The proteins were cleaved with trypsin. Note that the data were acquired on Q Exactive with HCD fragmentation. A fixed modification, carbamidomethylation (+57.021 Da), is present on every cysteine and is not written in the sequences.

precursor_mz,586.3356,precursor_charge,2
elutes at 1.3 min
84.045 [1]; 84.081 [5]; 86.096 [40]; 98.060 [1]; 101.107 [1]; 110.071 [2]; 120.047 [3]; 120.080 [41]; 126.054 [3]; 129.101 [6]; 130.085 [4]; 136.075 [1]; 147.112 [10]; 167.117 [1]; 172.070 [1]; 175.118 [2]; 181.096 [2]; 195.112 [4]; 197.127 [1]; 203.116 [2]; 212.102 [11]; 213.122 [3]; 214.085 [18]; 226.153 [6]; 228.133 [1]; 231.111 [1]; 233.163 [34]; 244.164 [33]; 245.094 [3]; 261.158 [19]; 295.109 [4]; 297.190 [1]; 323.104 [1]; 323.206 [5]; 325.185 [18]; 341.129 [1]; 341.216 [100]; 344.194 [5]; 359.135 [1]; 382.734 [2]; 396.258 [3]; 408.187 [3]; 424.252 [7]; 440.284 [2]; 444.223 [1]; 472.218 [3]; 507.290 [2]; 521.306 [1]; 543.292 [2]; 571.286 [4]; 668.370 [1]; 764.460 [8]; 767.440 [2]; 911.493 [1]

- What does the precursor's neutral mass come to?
  First m/z − 1.00728, then × 2: 1170.657 Da.

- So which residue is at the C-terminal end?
  Lysine (K).

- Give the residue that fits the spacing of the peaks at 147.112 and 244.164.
  The difference is 97.052, which corresponds to proline (P), residue mass 97.053.

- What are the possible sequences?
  {"LFM(ox)PNLVPPK": "90%"}

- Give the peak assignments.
  imm. K-17 84.081
imm. L/I 86.096
imm. K 101.107
imm. F 120.080
y1-18 129.101
y1-17 130.085
y1 147.112
internal PP-28 167.117
internal PP 195.112
internal VP 197.127
internal PN 212.102
y2-18 226.153
internal NL 228.133
a2 233.163
y2 244.164
internal M(ox)P 245.094
b2 261.158
internal FM(ox) 295.109
y3-18 323.206
internal PNL 325.185
y3 341.216
b3-64 344.194
internal M(ox)PN 359.135
y7^2+ 382.734
internal PNLV 424.252
y4 440.284
internal M(ox)PNL 472.218
internal PNLVP 521.306
b6-64 668.370
y7 764.460
b7-64 767.440
y8 911.493

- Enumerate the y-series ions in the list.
  y1, y2, y3, y4, y7 and y8.

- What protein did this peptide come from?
  Troponin T, cardiac muscle (Tnnt2, H8WGD3), residues 79 to 88.

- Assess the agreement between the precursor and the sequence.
  m/z (calc) = 586.3308; error = +8.1 ppm.

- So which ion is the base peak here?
  Identity of m/z 341.216: y3 - the last 3 residues (PPK), charge 1+.